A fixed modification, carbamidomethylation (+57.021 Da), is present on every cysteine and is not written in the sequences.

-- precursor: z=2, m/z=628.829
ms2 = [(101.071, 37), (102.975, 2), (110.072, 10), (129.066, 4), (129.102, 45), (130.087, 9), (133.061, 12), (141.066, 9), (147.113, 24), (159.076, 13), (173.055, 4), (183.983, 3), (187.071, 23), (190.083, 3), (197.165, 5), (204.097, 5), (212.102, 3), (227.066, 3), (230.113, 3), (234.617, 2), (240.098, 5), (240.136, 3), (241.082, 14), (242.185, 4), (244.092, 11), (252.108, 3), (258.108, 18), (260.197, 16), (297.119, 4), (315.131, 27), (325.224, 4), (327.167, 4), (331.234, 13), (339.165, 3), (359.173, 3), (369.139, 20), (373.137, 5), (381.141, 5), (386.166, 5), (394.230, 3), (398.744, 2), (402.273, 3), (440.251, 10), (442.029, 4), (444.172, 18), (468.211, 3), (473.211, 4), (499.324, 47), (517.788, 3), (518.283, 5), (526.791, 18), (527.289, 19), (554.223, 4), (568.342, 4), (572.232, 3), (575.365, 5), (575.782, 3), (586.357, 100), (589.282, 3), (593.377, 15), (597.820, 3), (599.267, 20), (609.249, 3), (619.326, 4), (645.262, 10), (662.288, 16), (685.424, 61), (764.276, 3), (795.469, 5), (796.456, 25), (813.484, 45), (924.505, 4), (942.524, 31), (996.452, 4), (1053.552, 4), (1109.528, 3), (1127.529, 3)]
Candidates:
  ADQEQVSPAAIK - almost certain, 99%
PTMs: none
Elemental formula: C53H89N15O20
Share of listed intensity explained: 72%
Backbone bonds with an ion: 10 of 11
From protein: Pyrroline-5-carboxylate reductase 1, mitochondrial (PYCR1, P32322)
Location: 272-283
Protein's organism: Homo sapiens
Observed mass: 1255.643 Da
Residues whose order the peaks leave open: A1-D2
Peak labels:
- imm. Q, 101.071
- y1-H2O, 129.102
- y1-NH3, 130.087
- y1, 147.113
- a2, 159.076
- b2, 187.071
- QE-CO internal, 230.113
- QE-H2O internal, 240.098
- PAA internal, 240.136
- y2-H2O, 242.185
- DQ internal, 244.092
- QE internal, 258.108
- y2, 260.197
- b3-H2O, 297.119
- b3, 315.131
- SPAA internal, 327.167
- y3, 331.234
- DQE internal, 373.137
- QEQ internal, 386.166
- y4, 402.273
- b4, 444.172
- y5, 499.324
- y10-H2O++, 526.791
- y10-H2O++ 13C, 527.289
- b5-H2O, 554.223
- y6-H2O, 568.342
- b5, 572.232
- y6, 586.357
- y7, 685.424
- y8-H2O, 795.469
- y8-NH3, 796.456
- y8, 813.484
- y9, 942.524
- y10-NH3, 1053.552

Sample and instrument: In terms of species, the sample is from Homo sapiens. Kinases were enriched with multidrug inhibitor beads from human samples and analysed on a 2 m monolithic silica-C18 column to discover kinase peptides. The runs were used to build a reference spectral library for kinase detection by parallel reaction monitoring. Recorded for this sample: extract: multidrug inhibitor bead kinase enrichment; method: 2 m monolithic silica-C18 column, Q Exactive. Fragmentation mode: HCD.